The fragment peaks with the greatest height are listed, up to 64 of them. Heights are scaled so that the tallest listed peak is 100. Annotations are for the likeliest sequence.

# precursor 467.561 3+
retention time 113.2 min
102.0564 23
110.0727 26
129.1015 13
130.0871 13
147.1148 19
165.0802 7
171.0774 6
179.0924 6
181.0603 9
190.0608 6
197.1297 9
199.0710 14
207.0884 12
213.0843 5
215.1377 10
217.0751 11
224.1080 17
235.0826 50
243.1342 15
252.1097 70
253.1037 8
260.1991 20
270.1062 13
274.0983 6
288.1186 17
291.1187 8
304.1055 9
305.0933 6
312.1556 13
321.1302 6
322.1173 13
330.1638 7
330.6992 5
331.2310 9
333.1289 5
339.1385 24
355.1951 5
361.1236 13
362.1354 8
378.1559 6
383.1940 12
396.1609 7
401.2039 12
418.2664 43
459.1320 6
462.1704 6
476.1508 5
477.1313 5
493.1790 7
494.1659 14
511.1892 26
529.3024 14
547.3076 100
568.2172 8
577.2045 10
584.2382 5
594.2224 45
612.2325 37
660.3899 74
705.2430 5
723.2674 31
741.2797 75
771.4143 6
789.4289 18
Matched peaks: 102.0564: Imm-E, 110.0727: Imm-H, 129.1015: y1-H2O, 130.0871: y1-NH3, 147.1148: y1, 215.1377: int(EI-CO), 235.0826: b2-NH3, 243.1342: int(EI), 252.1097: b2, 260.1991: y2, 270.1062: int(ESA-H2O), 288.1186: int(ESA), 312.1556: int(IES-H2O), 321.1302: b3-H2O, 322.1173: b3-NH3, 330.1638: int(IES), 330.6992: y6(2+), 331.2310: y3, 339.1385: b3, 362.1354: b7-H2O(2+), 378.1559: b4-H2O, 396.1609: b4, 401.2039: int(IESA), 418.2664: y4, 493.1790: b5-H2O, 494.1659: b5-NH3, 511.1892: b5, 529.3024: y5-H2O, 547.3076: y5, 584.2382: a6, 594.2224: b6-H2O, 612.2325: b6, 660.3899: y6, 723.2674: b7-H2O, 741.2797: b7, 771.4143: y7-H2O, 789.4289: y7
Match: NHSGDTEIESAIK - 99%
Modified residues: none | Theoretical neutral mass: 1399.6579 Da | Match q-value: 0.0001 | Neutral mass: 1399.661 Da

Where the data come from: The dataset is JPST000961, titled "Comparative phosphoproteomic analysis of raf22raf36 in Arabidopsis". Material from Arabidopsis thaliana was analysed. Digested with trypsin. Spectra were acquired on TripleTOF 5600.